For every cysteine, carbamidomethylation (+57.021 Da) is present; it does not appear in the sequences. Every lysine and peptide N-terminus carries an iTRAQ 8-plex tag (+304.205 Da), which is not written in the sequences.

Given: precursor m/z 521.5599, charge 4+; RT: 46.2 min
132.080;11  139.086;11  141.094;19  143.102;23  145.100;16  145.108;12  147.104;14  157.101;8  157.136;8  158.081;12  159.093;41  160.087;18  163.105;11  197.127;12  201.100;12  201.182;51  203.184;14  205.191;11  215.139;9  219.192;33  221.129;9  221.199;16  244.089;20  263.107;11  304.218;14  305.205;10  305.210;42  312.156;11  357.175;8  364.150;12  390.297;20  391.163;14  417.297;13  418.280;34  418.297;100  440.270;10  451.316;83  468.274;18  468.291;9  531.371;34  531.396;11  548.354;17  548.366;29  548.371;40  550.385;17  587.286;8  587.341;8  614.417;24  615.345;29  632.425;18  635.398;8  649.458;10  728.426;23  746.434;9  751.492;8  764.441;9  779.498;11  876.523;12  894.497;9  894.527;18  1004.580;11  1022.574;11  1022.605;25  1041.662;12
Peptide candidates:
1) ILTFDQLALESPK (0.99)
Mass error: -3.9 ppm
Bonds covered: 10 of 12
Protein match: Large ribosomal subunit protein eL18 (Rpl18, P35980)
Organism: Mus musculus
Observed mass: 2082.210 Da
Ion assignments:
cleaved tag 305.210
internal DQL 357.175
internal TFD 364.150
a1 390.297
internal FDQ 391.163
b1 418.297
y1 451.316
b2 531.371
y2 548.371
b3-H2O 614.417
b3 632.425
y3 635.398
y4-H2O 746.434
y4 764.441
b4 779.498
b5-H2O 876.523
b5 894.527
b6-H2O 1004.580
b6 1022.574

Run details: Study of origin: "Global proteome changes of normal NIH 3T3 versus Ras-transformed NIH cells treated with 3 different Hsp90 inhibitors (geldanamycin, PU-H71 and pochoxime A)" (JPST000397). Taxonomy: Mus musculus. Sample details: material: cultured fibroblast cells; time: 24 h treatment; medium: DMEM with 10% fetal bovine serum; mixed in run: normal NIH-3T3 and Ras-transformed NIH-3T3 cells treated with vehicle (DMSO), geldanamycin, PU-H71 or pochoxime A. Proteins were proteolysed with trypsin. MS instrument: TripleTOF 5600.